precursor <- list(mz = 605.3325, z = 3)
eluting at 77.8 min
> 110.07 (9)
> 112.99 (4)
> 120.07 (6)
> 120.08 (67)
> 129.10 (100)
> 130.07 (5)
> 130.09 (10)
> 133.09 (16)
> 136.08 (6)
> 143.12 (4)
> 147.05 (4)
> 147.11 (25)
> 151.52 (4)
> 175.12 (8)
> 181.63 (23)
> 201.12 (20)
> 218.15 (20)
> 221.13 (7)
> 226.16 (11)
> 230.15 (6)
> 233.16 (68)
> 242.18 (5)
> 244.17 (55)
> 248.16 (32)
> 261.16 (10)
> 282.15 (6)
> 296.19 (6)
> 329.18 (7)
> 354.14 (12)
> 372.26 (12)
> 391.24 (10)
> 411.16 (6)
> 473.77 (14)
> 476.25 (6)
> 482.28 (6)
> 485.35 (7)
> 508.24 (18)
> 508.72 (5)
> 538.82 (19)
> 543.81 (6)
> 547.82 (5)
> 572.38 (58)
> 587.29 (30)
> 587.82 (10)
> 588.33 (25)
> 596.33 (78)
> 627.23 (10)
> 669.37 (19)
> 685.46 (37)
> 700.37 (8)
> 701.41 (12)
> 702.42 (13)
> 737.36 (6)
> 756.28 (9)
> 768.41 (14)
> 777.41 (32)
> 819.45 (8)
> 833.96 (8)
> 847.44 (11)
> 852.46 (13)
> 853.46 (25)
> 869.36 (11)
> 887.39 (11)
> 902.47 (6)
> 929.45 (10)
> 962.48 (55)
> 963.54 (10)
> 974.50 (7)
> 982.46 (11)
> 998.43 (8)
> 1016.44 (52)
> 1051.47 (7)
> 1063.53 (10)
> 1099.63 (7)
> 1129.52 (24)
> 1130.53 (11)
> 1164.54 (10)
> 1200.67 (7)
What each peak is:
110.07,immonium H
120.08,immonium F
129.10,y1-H2O
130.09,y1-NH3
147.11,y1
201.12,LS internal
226.16,y2-H2O
233.16,a2
242.18,LK internal
244.17,y2
261.16,b2
354.14,TDH internal
372.26,y3
485.35,y4
508.72,b9^2
572.38,y5
669.37,y12^2
685.46,y6
768.41,y14-H2O^2
777.41,y14^2
833.96,y15^2
887.39,b8
998.43,b9-H2O
1016.44,b9
1099.63,y10
1129.52,b10
1200.67,y11
Possible sequences:
1) FITDHTGDELLSLKPK (confidence 90%)
Mods: none | Error: +7.4 ppm | Species: Arabidopsis thaliana | Termini: one end was not made by the enzyme

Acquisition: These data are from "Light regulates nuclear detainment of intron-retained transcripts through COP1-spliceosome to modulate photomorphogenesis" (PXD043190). organism=Arabidopsis thaliana. Cleaved with trypsin. MS2 spectra: HCD, acquired on Orbitrap Fusion.